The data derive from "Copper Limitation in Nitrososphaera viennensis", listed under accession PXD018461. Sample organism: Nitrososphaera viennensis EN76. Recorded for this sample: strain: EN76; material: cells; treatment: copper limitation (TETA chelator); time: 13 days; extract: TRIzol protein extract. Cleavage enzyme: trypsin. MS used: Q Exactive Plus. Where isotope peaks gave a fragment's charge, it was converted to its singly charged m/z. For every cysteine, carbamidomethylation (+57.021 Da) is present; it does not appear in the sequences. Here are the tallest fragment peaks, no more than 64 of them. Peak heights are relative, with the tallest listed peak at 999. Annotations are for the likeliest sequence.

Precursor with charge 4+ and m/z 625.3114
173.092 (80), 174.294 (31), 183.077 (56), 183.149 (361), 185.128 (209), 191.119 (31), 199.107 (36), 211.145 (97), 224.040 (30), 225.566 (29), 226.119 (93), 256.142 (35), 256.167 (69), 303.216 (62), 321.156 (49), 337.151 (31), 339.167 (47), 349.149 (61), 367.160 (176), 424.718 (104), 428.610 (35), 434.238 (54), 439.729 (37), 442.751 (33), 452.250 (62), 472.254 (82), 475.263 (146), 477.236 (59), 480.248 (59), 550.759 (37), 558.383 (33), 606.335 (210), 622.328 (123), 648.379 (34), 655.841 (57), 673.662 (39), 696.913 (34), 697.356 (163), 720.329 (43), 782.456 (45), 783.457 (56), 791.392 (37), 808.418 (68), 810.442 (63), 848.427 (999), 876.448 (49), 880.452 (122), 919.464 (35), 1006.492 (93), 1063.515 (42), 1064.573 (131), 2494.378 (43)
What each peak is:
ion	m/z
y2	303.216
y4	475.263
y5	622.328
y7	848.427
y7^2+	424.718
y8	919.464
y9	1006.492
y18^3+	673.662
b2	183.077
b4	367.160
b5	480.248
b4-18	349.149
a4	339.167
a5	452.250
PL-28 internal	183.149
PL internal	211.145
Peptide candidates:
#1 [Gln->pyro-Glu]-QASPLFAPFRDAAHSAPEFGDRK 90%
Chemical formula: C113H164N32O33; Calculated monoisotopic mass: 2497.2139 Da; Matched intensity: 52%; Cleavages seen: 9 of 22; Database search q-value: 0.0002; Protein: Delta-aminolevulinic acid dehydratase (hemB21, A0A060HM47); Protein's organism: Nitrososphaera viennensis; Measured neutral mass: 2497.216 Da